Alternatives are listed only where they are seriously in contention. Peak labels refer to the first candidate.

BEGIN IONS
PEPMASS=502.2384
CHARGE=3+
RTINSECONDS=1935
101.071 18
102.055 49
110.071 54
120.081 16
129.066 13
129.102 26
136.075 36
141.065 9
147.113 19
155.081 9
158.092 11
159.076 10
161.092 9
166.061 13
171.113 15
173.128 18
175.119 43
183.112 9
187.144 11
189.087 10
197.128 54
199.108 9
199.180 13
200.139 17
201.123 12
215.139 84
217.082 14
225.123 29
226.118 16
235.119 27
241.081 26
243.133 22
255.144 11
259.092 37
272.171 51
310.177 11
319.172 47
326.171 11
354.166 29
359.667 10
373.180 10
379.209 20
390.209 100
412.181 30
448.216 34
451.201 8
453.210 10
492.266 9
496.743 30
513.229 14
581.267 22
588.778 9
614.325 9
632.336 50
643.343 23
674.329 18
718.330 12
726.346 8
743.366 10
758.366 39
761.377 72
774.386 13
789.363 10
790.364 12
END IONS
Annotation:
101.071,immonium Q
102.055,immonium E
110.071,immonium H
158.092,y1-NH3
171.113,a2
175.119,y1
199.108,b2
255.144,y2-NH3
272.171,y2
412.181,PQAD internal
448.216,y7 2+
496.743,y8 2+
513.229,b5
581.267,y10-NH3 2+
643.343,y5
758.366,y6
What it could be:
1) TPQADPHDLEEPR | 99%
Monoisotopic mass: 1503.6954 Da | Precursor error: -1.3 ppm | Intensity explained: 30% | From protein: Uncharacterized protein DmX (Rbcn-3A, Q24593) | Position in protein: 1037-1049 | Observed mass: 1503.693 Da | Order taken from the database: T1-P2, Q3-D5, L9-E11

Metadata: The sample was sourced from Drosophila melanogaster. Cleavage enzyme: trypsin. Fragmentation: HCD; instrument: Q Exactive.